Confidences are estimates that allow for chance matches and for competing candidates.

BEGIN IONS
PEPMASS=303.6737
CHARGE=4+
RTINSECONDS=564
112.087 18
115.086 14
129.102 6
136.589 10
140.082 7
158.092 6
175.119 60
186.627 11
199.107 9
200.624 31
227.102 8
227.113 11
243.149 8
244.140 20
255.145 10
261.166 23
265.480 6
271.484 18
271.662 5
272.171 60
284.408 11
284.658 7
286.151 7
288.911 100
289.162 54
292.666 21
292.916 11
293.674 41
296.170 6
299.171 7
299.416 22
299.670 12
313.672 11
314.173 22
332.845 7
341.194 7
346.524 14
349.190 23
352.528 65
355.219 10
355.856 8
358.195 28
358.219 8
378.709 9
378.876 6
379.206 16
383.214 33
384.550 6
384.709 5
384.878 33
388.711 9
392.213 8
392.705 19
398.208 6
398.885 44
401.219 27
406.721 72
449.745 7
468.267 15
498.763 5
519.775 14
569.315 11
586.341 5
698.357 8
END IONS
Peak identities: 175.119 -> y1 +R; 272.171 -> y2 +P; 136.589 -> y2++; 243.149 -> y4++ +GR; 586.341 -> y5 +T; 293.674 -> y5++; 358.195 -> y6++ +E; 406.721 -> y7++ +P; 271.484 -> y7+++; 352.528 -> y9+++ +SR; 244.140 -> b2 +RS; 200.624 -> b3++ +R; 313.672 -> b5++ +PE; 392.705 -> b7++ +TG; 314.173 -> b8+++ +R; 346.524 -> b9+++ +P; 158.092 -> y1-NH3; 255.145 -> y2-NH3; 468.267 -> y4-NH3; 569.315 -> y5-NH3; 698.357 -> y6-NH3; 349.190 -> y6-H2O++; 398.208 -> y7-NH3++; 519.775 -> y9-NH3++; 227.113 -> b2-NH3; 383.214 -> b3-NH3; 299.171 -> p-H2O++++; 299.416 -> p-NH3++++; 199.107 -> int. PE-CO; 227.102 -> int. PE; 341.194 -> int. SRP; 112.087 -> Imm-R-NH3; 299.670 -> p-NH3++++ isotope
Proposed peptide: RSRPETGRPR [99%]
Elemental formula: C48H86N22O15 | Monoisotopic mass: 1210.6643 Da | Share of listed intensity explained: 59% | Backbone bonds with an ion: 9 of 9

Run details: Biological source: Homo sapiens. Recorded for this sample: clinical group: histologically normal; time: adult; material: testis; extract: SDS-PAGE gel protein fractionation; method: gel fractionation, LTQ Orbitrap Elite; fraction: 22. The technique used to fragment the peptides was HCD.